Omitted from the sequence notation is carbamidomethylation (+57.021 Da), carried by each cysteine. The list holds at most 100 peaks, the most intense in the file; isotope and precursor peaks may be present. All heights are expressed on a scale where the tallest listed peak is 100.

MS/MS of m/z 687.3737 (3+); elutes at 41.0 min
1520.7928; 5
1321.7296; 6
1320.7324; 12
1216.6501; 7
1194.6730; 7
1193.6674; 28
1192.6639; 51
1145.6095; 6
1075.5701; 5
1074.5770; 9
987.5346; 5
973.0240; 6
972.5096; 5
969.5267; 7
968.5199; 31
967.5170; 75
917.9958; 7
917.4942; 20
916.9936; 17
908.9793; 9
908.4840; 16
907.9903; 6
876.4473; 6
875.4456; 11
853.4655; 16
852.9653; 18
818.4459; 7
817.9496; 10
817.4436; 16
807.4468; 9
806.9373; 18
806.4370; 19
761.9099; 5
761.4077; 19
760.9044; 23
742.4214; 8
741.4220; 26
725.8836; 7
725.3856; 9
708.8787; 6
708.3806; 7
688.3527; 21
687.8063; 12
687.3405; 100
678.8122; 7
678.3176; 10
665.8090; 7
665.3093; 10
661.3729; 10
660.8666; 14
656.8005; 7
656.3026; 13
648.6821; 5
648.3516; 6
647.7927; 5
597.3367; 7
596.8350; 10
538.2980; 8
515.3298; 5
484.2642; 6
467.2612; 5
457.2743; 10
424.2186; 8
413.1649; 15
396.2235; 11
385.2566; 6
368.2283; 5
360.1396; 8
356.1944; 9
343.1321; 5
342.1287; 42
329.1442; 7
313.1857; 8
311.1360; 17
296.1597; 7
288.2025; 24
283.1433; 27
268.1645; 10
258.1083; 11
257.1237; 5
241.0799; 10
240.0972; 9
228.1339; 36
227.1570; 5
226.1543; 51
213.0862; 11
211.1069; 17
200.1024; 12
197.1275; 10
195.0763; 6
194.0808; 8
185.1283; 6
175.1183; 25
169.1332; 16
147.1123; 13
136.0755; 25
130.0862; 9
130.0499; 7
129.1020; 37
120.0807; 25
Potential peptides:
1) VQQALAEGAPKPEPEQVIR (confidence 99%)
Molecular formula: C90H150N26O29; Theoretical neutral mass: 2059.1062 Da; Intensity explained: 53%; Backbone bonds with an ion: 12 of 18; Source protein: Isoform 2 of Probable E3 ubiquitin-protein ligase DTX2 (Dtx2, Q8R3P2-2); Protein's organism: Mus musculus; Measured neutral mass: 2059.099 Da; Order taken from the database: V1-Q2, G8-A9, P10-K11, P12-E13, P14-E15, Q16-V17
Peaks accounted for:
y1 175.12
y2 288.20
y4 515.33
y6 741.42
y8 967.52
y8++ 484.26
y10 1192.66
y10++ 596.84
y12 1320.73
y12++ 660.87
y13++ 725.39
y14 1520.79
y14++ 760.90
y15++ 817.44
y16++ 852.97
y17++ 916.99
b2 228.13
b3 356.19
y17-H2O++ 907.99
y17-NH3++ 908.48
y18-NH3++ 972.51
b2-NH3 211.11
b11-H2O++ 538.30
int(AL) 185.13
int(QA) 200.10
int(PK) 226.15
int(EQ-H2O) 240.10
int(QQ) 257.12
int(EQ) 258.11
int(QAL) 313.19
int(AEGA) 329.14
int(PK) 13C 227.16
y10++ 13C 597.34
y12++ 13C 661.37
y13++ 13C 725.88
y6 13C 742.42
y14++ 13C 761.41
y14++ 13C2 761.91
y15++ 13C 817.95
y15++ 13C2 818.45
y16++ 13C 853.47
y17-NH3++ 13C 908.98
y17++ 13C 917.49
y17++ 13C2 918.00
y8 13C 968.52
y8 13C2 969.53
y10 13C 1193.67
y10 13C2 1194.67
y12 13C 1321.73

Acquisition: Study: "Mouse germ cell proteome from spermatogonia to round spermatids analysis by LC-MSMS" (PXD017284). Derived from Mus musculus. The sample: material: male germ cells; time: round spermatids; fraction: fraction 1. The proteins had been digested by trypsin. Setup: Q Exactive HF, HCD.